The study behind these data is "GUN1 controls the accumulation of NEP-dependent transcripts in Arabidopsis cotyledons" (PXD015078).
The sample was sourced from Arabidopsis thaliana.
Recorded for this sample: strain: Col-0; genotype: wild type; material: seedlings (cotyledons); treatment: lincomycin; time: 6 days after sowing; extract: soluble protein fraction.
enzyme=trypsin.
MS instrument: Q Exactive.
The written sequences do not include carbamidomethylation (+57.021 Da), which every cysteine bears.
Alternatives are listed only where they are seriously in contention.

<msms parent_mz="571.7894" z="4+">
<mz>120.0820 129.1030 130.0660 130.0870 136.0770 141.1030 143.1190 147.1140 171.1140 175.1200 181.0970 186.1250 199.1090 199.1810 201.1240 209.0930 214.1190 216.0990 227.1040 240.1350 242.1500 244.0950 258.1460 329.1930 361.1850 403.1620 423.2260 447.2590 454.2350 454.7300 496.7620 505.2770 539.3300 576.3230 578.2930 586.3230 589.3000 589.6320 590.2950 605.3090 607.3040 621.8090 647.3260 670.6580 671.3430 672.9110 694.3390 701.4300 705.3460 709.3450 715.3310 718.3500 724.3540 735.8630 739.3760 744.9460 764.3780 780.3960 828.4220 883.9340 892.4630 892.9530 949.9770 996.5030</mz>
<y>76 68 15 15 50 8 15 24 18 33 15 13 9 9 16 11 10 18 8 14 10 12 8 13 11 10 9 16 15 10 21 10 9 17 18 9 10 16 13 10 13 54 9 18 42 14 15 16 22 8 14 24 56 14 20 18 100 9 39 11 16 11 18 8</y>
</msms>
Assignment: IGSQDQKGEVSYFICSRPGR - confident
Modified residues: only the fixed ones
Formula: C97H154N30O32S
Theoretical neutral mass: 2283.1066 Da
Precursor mass error: +9.6 ppm
Bonds covered: 15 of 19
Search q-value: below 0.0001
Fragment annotation:
175.1200 → y1
329.1930 → y3
423.2260 → y7 2+
496.7620 → y8 2+
578.2930 → y9 2+
621.8090 → y10 2+
671.3430 → y11 2+
735.8630 → y12 2+
764.3780 → y13 2+
828.4220 → y14 2+
892.4630 → y15 2+
949.9770 → y16 2+
705.3460 → y18 3+
724.3540 → y19 3+
171.1140 → b2
258.1460 → b3
715.3310 → y6-NH3
883.9340 → y15-NH3 2+
240.1350 → b3-H2O
739.3760 → b7-H2O
143.1190 → a2
186.1250 → internal-KG
216.0990 → internal-SQ
244.0950 → internal-QD
120.0820 → imm(F)
136.0770 → imm(Y)